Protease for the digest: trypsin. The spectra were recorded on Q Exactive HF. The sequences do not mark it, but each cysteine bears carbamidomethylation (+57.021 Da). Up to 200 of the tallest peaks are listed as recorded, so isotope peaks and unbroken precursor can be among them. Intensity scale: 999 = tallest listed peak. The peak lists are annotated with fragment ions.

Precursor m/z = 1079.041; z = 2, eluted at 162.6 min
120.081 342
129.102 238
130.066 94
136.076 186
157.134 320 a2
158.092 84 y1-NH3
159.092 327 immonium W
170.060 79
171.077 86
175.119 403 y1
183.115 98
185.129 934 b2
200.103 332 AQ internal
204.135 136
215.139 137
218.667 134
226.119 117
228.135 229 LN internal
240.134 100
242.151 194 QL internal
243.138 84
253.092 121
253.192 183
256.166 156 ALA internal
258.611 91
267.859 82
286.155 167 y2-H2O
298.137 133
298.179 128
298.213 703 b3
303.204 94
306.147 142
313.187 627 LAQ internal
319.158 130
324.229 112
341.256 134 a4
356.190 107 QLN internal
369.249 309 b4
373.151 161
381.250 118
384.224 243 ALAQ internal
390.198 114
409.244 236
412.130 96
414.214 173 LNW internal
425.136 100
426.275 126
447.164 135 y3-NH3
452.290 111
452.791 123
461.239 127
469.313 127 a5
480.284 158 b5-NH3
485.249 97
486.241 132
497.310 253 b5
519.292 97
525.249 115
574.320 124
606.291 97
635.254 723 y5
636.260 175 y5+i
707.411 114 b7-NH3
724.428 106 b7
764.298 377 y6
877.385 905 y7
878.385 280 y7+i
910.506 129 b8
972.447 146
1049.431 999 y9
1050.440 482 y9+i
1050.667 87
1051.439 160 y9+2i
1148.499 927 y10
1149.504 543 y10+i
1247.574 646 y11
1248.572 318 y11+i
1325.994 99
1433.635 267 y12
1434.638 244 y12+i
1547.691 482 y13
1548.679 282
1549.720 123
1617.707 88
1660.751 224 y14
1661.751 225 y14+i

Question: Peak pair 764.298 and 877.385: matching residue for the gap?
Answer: The difference is 113.087, which corresponds to leucine or isoleucine (L/I), residue mass 113.084.

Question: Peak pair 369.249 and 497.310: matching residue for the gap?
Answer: The distance between the peaks is 128.061, which fits the residue mass of glutamine (Q), 128.059.

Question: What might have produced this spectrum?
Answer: {"LALAQLNWVVGDIEGNCER": "99%"}

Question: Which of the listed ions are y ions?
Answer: y1, y5, y6, y7, y9, y10, y11, y12, y13 and y14.

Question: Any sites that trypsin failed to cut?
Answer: Missed sites: 0.

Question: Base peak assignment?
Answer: You are looking at y9 at m/z 1049.431, which corresponds to the last 9 residues (GDIEGNCER), charge 1+.